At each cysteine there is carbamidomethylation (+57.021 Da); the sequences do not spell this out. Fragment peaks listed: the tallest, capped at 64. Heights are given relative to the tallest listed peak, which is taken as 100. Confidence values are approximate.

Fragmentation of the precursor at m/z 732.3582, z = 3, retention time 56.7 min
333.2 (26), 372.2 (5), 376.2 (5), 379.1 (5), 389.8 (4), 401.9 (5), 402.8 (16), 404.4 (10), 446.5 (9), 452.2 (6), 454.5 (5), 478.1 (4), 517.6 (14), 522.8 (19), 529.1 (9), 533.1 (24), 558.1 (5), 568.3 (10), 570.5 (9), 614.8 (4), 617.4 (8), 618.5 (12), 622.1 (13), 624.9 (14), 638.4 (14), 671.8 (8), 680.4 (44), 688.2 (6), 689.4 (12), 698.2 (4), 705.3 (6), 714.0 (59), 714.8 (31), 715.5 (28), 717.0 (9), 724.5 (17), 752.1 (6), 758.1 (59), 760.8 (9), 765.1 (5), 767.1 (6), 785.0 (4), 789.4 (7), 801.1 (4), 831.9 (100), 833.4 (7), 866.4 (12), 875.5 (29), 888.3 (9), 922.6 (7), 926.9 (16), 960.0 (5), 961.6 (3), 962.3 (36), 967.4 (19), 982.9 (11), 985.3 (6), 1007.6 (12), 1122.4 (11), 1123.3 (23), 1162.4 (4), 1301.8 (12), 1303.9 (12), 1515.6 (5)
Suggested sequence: [Gln->pyro-Glu]-QTDKPFMMPIEDVFSITGR
Est. probability: 99%
Modified residues: cyclisation to pyroglutamate on the N-terminus
Monoisotopic mass: 2194.0439 Da
Precursor error: +4.1 ppm
Share of listed intensity explained: 41%
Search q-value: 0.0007
Organism: Trichococcus patagoniensis
Marked peaks: y3 (333.2), y4 (446.5), y5 (533.1), y11^2 (617.4), y6 (680.4), b13^2 (758.1), b14^2 (831.9), b15-H2O^2 (866.4), b15^2 (875.5), b8 (962.3), b17^2 or y17-H2O^2 (982.9), b11 (1301.8), b13 (1515.6)

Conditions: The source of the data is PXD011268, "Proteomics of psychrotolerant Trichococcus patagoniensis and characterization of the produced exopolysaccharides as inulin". This sample is of Trichococcus patagoniensis origin. The sample: strain: DSM 18806T; material: cells; treatment: growth at 30 °C; extract: French press lysate, in-gel tryptic digest; fraction: gel slice b. The peptides come from proteins digested with trypsin. Spectra were acquired by CID fragmentation; the instrument was LTQ Orbitrap. Fragments were measured at unit resolution, so match them within 0.5 m/z.